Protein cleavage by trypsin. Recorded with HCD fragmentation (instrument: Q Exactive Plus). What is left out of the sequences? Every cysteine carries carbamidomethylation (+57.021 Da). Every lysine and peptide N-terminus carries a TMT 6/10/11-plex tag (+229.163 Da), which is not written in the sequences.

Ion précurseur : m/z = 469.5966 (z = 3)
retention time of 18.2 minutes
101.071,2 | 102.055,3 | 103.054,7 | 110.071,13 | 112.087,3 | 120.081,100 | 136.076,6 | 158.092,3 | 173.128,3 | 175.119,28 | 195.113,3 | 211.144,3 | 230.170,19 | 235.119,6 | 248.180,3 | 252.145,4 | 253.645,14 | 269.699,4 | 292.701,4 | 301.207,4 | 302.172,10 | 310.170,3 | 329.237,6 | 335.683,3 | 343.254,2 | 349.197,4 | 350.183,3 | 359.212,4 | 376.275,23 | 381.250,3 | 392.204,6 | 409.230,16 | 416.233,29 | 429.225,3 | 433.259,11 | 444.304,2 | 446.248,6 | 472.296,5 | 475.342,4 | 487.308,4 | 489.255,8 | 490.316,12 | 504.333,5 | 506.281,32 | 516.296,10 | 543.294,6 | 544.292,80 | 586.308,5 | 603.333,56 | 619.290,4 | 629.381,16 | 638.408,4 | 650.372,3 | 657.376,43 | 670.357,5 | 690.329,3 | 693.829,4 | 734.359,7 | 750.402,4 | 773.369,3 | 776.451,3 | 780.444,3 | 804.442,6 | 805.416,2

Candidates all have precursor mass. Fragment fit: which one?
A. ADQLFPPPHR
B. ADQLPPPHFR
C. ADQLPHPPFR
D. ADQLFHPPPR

Option A. Matched b and y ion counts: 12 for A, 7 for B, 9 for C and 9 for D.

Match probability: 0.99
Fragment assignments: [(120.081, "immonium F"), (544.292, "b3"), (603.333, "y5"), (657.376, "b4"), (506.281, "y4"), (416.233, "b2"), (175.119, "y1"), (230.170, "cleaved tag"), (409.230, "y3"), (629.381, "a4"), (253.645, "y4++"), (110.071, "immonium H"), (302.172, "y5++"), (516.296, "a3"), (489.255, "y4-NH3"), (392.204, "y3-NH3"), (804.442, "b5"), (235.119, "int. PH"), (586.308, "y5-NH3"), (750.402, "y6"), (301.207, "b1"), (776.451, "a5"), (195.113, "int. PP"), (429.225, "int. PPPH"), (112.087, "immonium R-NH3"), (158.092, "y1-NH3"), (101.071, "immonium Q")]